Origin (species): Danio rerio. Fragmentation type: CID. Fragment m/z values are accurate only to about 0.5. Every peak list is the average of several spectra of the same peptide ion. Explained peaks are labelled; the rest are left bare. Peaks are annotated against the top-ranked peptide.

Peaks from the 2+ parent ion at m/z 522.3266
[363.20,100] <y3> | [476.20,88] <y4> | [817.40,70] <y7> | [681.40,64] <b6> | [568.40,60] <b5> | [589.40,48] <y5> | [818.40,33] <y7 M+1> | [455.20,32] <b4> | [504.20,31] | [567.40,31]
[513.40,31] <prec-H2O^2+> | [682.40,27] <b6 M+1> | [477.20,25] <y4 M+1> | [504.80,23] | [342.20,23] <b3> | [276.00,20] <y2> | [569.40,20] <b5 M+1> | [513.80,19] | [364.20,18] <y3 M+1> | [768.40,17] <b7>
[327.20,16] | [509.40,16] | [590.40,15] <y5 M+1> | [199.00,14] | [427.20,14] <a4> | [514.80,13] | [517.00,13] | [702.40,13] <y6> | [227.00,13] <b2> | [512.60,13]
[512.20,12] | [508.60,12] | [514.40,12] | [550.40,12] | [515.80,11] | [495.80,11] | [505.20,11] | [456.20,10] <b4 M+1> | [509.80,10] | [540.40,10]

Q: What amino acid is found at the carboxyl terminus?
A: Residue: arginine (R).

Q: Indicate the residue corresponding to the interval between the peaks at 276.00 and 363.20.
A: The spacing comes out at 87.20. That corresponds to serine (S), residue mass 87.03.

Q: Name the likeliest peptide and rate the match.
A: LLDLLLSTR
P(correct): 0.99

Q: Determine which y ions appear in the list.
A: y2, y3, y4, y5, y6 and y7.